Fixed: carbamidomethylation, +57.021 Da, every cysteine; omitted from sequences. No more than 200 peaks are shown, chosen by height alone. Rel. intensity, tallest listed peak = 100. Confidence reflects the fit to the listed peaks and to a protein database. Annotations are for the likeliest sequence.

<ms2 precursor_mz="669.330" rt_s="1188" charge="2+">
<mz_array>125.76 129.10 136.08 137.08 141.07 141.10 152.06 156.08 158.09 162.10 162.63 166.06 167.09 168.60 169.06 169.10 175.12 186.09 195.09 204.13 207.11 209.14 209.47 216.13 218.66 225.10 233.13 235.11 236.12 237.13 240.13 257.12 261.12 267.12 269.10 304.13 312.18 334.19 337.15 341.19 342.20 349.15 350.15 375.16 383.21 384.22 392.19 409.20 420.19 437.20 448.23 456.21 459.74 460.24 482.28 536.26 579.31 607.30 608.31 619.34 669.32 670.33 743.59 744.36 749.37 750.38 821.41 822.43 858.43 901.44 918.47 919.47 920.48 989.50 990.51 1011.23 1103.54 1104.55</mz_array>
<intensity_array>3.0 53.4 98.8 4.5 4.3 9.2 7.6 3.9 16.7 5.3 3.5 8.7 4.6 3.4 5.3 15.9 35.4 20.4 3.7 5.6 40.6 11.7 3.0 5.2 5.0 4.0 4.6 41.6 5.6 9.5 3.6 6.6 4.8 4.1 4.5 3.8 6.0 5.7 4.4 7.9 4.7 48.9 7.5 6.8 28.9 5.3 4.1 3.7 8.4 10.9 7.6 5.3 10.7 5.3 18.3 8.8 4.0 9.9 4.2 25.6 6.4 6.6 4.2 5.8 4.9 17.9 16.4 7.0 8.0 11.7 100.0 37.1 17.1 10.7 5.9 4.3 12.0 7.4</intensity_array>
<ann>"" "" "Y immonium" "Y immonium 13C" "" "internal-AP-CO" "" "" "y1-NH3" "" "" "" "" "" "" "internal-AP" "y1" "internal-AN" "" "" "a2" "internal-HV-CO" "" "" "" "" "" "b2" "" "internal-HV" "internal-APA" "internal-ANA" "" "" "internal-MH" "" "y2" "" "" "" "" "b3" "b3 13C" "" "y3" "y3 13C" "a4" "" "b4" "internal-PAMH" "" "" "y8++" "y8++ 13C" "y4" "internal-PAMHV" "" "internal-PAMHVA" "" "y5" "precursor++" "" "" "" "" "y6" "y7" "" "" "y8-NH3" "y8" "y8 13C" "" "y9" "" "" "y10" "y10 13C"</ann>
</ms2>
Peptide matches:
* YANAPAMHVAHR | 0.99
Molecular formula: C58H88N20O15S; Monoisotopic mass: 1336.6459 Da; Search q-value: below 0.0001; Source protein: Formate-dependent phosphoribosylglycinamide formyltransferase (purT, B4F1Q4); Protein's organism: Proteus mirabilis; Residues whose order the peaks leave open: Y1-A2

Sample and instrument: The study's record names Candida albicans and Proteus mirabilis HI4320. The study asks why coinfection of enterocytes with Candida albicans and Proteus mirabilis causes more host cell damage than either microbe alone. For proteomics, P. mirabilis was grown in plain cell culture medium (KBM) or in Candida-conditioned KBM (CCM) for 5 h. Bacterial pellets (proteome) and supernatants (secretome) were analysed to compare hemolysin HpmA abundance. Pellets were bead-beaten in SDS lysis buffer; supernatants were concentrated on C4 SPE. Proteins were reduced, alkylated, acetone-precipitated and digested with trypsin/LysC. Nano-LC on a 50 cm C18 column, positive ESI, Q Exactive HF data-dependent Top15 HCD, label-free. Sample details: strain: HI4320; medium: KBM cell culture medium; treatment: none (unconditioned medium); time: 5 h. Digest: trypsin. Acquisition instrument: Q Exactive HF.